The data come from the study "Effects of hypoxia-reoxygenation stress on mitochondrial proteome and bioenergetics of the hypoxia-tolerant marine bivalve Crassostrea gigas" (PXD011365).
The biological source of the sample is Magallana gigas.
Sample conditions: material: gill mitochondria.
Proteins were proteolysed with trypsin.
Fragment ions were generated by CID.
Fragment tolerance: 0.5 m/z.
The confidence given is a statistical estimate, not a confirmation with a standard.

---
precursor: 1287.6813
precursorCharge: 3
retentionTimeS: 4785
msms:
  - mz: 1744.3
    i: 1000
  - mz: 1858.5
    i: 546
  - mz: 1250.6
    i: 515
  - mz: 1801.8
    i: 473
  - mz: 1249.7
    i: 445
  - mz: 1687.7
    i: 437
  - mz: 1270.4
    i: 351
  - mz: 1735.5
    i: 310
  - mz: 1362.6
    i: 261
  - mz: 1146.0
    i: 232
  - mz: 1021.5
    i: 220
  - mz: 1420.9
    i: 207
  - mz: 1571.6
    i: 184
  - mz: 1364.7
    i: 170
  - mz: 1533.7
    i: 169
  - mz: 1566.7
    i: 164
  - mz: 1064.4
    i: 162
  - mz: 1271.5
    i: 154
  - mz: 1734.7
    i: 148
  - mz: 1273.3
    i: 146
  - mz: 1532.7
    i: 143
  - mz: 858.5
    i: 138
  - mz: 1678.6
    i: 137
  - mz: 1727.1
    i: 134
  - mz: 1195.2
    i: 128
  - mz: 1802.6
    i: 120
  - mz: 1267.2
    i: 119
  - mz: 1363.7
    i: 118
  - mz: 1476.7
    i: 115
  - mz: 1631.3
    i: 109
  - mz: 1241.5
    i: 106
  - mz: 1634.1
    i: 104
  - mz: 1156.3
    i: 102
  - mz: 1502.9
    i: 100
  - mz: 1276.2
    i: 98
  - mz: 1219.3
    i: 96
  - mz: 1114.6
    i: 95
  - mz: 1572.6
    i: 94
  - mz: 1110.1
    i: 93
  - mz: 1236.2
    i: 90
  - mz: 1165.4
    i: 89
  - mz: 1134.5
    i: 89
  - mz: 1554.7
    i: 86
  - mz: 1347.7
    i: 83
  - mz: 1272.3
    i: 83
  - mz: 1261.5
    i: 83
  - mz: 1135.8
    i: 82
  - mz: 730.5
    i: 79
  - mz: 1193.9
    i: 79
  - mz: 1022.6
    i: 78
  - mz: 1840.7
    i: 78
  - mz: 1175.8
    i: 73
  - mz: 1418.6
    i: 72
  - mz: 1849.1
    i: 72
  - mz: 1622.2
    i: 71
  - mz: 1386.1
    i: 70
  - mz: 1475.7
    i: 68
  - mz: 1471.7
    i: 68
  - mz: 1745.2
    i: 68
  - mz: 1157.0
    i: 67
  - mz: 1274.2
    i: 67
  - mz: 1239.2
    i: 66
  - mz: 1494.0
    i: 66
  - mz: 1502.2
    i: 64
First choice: QYAVDSNLLKEYFPMEVVTTGLLDIYQELLDLK [90%]
Chemical formula: C178H278N38O55S
Calculated mass: 3859.9845 Da
Intensity explained: 54%
Bonds covered: 16 of 32
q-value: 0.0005
Neutral mass: 3860.022 Da
Peak annotations: y6 = 730.5 | y7 = 858.5 | y8 = 1021.5 | y9 = 1134.5 | y10 = 1249.7 | y11 = 1362.6 | y12 = 1475.7 | y13 = 1532.7 | y15 = 1734.7 | y20 2+ = 1146.0 | y21 2+ = 1219.3 | b11 = 1261.5 | b13 = 1571.6 | b18 2+ = 1064.4 | b20 2+ = 1165.4 | b21 2+ = 1193.9 | b25 2+ = 1420.9 | b26 2+ = 1502.2 | b27 2+ = 1566.7 | b28 2+ = 1631.3 | b29 2+ = 1687.7 | b30 2+ = 1744.3 | b31 2+ = 1801.8 | y25-H2O 2+ = 1476.7 | b13-NH3 = 1554.7 | b32-H2O 2+ = 1849.1 | b19 2+ or b10-H2O = 1114.6 | y8 isotope = 1022.6 | y11 isotope = 1363.7 | b13 isotope = 1572.6